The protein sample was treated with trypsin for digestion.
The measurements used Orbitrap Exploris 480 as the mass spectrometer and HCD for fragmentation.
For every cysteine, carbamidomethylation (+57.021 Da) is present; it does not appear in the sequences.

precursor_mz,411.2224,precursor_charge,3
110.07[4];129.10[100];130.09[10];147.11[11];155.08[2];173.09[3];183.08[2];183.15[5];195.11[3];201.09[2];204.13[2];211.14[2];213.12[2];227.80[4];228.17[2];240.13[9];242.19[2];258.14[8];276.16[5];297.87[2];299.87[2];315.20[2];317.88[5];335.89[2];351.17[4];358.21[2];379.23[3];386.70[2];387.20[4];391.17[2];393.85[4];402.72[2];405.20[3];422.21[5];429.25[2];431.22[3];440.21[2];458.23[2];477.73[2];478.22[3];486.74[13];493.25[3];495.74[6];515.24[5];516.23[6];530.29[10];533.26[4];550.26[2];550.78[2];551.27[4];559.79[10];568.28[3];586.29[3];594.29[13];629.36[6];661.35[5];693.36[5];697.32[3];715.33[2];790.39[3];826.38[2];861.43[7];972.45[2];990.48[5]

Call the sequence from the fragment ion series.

The precursor ion (m/z 411.2224, charge 3+) has a neutral mass of 1230.645 Da.

y ladder from the C-terminus, baseline water + proton = 19.018:
y1 147.11: +128.09 = K
y2 276.16: +129.05 = E
y3 405.20: +129.04 = E
y4 533.26: +128.06 = Q
y5 661.35: +128.09 = K
y6 790.39: +129.04 = E
y7 861.43: +71.04 = A
y8 990.48: +129.05 = E
Gap between the last y ion and the whole peptide (MH+): 241.17 = maybe K + L/I; order not shown

Result: {241.17}EAEKQEEK, incomplete where a mass is shown.

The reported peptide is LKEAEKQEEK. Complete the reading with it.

241.17: LK, 241.179 by calculation
Calculated mass 1230.646 Da; observed 1230.645 Da.

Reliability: almost certain
Peak identities: 129.10 y1-H2O; 130.09 y1-NH3; 147.11 y1; 213.12 b4-NH3^2; 242.19 b2; 258.14 y2-H2O; 276.16 y2; 386.70 y6-H2O^2; 405.20 y3; 422.21 y7-H2O^2; 431.22 y7^2; 458.23 KEAE internal; 486.74 y8-H2O^2; 495.74 y8^2; 515.24 y4-H2O; 516.23 y4-NH3; 533.26 y4; 550.78 y9-H2O^2; 551.27 y9-NH3^2; 559.79 y9^2; 661.35 y5; 790.39 y6; 861.43 y7; 972.45 y8-H2O; 990.48 y8